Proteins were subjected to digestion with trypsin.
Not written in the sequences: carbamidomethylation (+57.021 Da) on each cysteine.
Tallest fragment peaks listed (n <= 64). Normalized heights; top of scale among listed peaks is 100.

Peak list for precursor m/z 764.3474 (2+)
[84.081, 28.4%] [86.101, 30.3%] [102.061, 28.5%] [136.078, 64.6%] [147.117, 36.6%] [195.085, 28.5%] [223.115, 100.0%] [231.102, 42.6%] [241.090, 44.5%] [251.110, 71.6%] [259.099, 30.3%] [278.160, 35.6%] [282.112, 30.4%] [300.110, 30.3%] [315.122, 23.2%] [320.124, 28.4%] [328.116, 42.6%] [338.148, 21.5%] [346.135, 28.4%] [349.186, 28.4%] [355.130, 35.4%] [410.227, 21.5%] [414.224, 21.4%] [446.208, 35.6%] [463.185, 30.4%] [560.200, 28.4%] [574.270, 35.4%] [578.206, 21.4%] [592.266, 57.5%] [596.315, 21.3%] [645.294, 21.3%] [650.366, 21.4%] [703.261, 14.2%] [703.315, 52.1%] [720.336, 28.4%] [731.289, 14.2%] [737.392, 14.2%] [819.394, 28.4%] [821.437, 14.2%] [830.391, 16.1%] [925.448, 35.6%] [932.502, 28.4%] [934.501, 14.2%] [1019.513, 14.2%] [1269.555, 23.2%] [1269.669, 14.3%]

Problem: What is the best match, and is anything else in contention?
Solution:
1. EESYSIVQENAMK (0.99)

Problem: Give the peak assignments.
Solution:
Imm-K-NH3 84.081
Imm-Y 136.078
b3-H2O 328.116
y3 349.186
y4-NH3 446.208
y5-H2O 574.270
b5-H2O 578.206
y5 592.266
y6-NH3 703.315
y6 720.336
y7 819.394
y8 932.502
y9 1019.513

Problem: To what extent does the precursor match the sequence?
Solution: theoretical_mz=764.3534; error=-7.9 ppm.

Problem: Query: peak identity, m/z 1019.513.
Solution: m/z 1019.513 is assigned as y9, that is, the last 9 residues (SIVQENAMK), charge 1+.

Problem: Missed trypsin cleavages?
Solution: Missed cleavages: none.